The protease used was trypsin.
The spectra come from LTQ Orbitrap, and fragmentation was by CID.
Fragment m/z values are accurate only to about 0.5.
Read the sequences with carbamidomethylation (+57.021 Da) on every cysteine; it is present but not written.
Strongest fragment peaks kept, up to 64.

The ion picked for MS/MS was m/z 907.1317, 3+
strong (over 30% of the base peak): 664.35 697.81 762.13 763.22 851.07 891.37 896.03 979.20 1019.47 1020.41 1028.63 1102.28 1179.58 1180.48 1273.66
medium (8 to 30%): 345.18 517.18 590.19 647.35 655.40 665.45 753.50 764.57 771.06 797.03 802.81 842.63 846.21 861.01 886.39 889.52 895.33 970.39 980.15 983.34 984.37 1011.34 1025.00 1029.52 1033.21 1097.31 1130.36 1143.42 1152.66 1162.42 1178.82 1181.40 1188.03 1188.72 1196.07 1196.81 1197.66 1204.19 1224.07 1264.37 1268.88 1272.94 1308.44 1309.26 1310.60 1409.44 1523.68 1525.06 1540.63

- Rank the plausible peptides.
  AIEFGHSKINVNTECQQVFTAAVR
Certainty: secure

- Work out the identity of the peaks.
  345.18 = y3 +AVR, 517.18 = y5 +TA, 664.35 = y6 +F, 763.22 = y7 +V, 891.37 = y8 +Q, 1019.47 = y9 +Q, 1179.58 = y10 +C, 1308.44 = y11 +E, 1409.44 = y12 +T, 1523.68 = y13 +N, 1033.21 = y18(2+), 1130.36 = y20(2+) +GH, 983.34 = b9, 1097.31 = b10 +N, 1310.60 = b12 +VN, 1540.63 = b14 +TE, 771.06 = b14(2+), 851.07 = b15(2+) +C, 979.20 = b17(2+) +QQ, 1028.63 = b18(2+) +V, 1102.28 = b19(2+) +F, 1152.66 = b20(2+) +T, 1188.03 = b21(2+) +A, 1224.07 = b22(2+) +A, 1272.94 = b23(2+) +V, 1162.42 = y10-NH3, 1143.42 = b20-H2O(2+), 762.13 = y13(2+) or b14-H2O(2+), 802.81 = y21(3+) or y14-H2O(2+), 665.45 = y6 13C, 984.37 = b9 13C, 1180.48 = y10 13C, 1309.26 = y11 13C